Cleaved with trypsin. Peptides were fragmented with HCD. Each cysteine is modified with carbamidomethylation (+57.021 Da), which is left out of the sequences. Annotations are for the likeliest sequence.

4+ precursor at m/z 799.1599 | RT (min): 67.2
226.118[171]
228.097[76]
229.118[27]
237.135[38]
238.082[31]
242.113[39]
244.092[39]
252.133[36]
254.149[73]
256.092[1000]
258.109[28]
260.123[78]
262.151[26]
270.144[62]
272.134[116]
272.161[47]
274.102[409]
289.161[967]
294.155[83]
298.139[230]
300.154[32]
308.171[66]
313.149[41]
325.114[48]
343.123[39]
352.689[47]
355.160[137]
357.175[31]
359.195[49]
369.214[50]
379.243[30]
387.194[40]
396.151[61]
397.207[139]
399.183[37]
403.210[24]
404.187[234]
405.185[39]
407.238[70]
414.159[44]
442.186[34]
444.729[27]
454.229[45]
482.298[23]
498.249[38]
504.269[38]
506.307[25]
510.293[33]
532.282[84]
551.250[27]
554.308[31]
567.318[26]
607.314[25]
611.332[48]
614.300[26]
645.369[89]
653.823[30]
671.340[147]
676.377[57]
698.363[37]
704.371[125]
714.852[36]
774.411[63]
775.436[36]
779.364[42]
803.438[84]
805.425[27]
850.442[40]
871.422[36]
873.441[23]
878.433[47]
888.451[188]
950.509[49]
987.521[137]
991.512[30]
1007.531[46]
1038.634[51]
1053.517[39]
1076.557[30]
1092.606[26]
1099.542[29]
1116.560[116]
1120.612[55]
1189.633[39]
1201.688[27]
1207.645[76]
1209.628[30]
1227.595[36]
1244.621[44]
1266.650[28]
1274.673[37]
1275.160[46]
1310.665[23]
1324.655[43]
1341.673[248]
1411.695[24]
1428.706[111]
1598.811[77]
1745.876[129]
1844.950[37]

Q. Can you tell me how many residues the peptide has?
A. Its length is 30 residues.

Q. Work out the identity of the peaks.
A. 289.161 is y2; 404.187 is y3; 532.282 is y4; 645.369 is y5; 774.411 is y6; 888.451 is y7; 444.729 is y7++; 987.521 is y8; 1116.560 is y9; 1244.621 is y10; 1341.673 is y11; 671.340 is y11++; 1428.706 is y12; 714.852 is y12++; 1598.811 is y14; 1745.876 is y15; 873.441 is y15++; 1844.950 is y16; 991.512 is y17++; 1076.557 is y19++; 274.102 is b3; 272.134 is y2-NH3; 871.422 is y7-NH3; 1099.542 is y9-NH3; 1227.595 is y10-NH3; 614.300 is y10-NH3++; 1324.655 is y11-NH3; 256.092 is b3-H2O; 226.118 is internal PQ; 229.118 is internal EV; 237.135 is internal HV; 242.113 is internal SAT-H2O; 244.092 is internal NE; 252.133 is internal ATP-H2O; 254.149 is internal SAI-H2O; 258.109 is internal QE; 260.123 is internal SAT; 270.144 is internal ATP; 272.161 is internal SAI; 294.155 is internal GHV; 298.139 is internal PAE; 300.154 is internal AEV; 308.171 is internal LGH; 313.149 is internal SPQ; 355.160 is internal PQE; 357.175 is internal QEV; 359.195 is internal SAIS; 397.207 is internal PAEV; 407.238 is internal VLGH; 454.229 is internal PQEV; 510.293 is internal PAEVL

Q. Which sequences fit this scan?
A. DSAISATPAEVLGHVFGLSPQEVNELKN[+0.9840]NR (strong)

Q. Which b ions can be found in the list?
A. b3.